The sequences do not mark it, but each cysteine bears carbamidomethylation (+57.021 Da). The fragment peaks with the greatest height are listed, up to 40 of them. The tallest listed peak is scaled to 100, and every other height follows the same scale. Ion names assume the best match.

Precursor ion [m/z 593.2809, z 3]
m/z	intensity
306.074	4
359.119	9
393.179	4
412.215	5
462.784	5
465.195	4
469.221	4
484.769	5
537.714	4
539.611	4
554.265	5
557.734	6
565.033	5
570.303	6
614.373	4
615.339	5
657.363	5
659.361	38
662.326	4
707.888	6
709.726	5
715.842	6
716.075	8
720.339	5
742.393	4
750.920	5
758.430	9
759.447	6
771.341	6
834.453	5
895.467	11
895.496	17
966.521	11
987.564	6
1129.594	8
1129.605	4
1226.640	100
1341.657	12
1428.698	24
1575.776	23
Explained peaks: y5 at 659.361; y6 +V at 758.430; y7 +H at 895.496; y8 +A at 966.521; y9 +Y at 1129.594; y10 +P at 1226.640; y11 +D at 1341.657; y12 +S at 1428.698; y13 +F at 1575.776; y11-H2O++ at 662.326; int PYAH at 469.221
Shortlist:
- DSFSDPYAHVSFLHR | 99%
Calculated mass: 1776.8220 Da; Organism: Mus musculus; Measured neutral mass: 1776.821 Da

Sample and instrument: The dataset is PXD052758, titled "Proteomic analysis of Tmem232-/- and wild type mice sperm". In terms of species, the sample is from Mus musculus. Sample details: material: sperm from caudal epididymis; time: 8 weeks old; multiplexed genotypes: Tmem232 knockout and wild type. Proteins were proteolysed with trypsin. For these measurements the instrument was timsTOF Pro. Where isotope peaks gave a fragment's charge, it was converted to its singly charged m/z.